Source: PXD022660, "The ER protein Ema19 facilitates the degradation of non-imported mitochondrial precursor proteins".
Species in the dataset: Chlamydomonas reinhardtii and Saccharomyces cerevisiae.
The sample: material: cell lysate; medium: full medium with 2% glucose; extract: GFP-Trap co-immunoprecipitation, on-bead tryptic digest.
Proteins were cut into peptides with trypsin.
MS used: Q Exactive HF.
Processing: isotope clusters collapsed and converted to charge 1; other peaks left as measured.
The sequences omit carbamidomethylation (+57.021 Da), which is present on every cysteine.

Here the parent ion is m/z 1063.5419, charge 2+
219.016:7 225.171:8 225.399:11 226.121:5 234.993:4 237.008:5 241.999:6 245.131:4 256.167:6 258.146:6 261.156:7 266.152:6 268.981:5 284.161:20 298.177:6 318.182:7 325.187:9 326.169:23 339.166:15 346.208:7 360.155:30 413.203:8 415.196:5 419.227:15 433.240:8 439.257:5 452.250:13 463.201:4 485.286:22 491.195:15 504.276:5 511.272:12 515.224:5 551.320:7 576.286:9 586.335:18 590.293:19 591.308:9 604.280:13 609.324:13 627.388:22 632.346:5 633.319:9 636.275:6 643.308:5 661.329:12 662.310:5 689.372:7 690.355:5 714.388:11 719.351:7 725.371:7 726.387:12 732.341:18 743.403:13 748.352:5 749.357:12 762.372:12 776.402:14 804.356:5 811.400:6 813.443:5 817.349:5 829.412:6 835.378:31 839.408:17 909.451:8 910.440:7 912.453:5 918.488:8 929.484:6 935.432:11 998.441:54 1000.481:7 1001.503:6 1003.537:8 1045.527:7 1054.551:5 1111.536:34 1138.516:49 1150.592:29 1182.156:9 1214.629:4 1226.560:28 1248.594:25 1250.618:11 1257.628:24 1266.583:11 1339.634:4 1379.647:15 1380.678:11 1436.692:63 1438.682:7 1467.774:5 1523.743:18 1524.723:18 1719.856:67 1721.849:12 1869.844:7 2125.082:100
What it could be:
- VIKQFMIQGGDFTAGNGTGGK (good)
Mods: none
Explained intensity: 13%
Bond coverage: 9 of 20
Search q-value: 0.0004
Protein's organism: Chlamydomonas reinhardtii
Observed mass: 2125.069 Da
Order not fixed by the main ion series: V1-M6, G9-D11, G15-N16, G17-T18, G19-K21
Labelled peaks:
261.16: y3
419.23: y5
590.29: y7
609.32: b11^2
643.31: y8-H2O
661.33: y8
762.37: y9
909.45: y10
1054.55: parent-H2O^2
1138.52: y13
1266.58: y14
1379.65: y15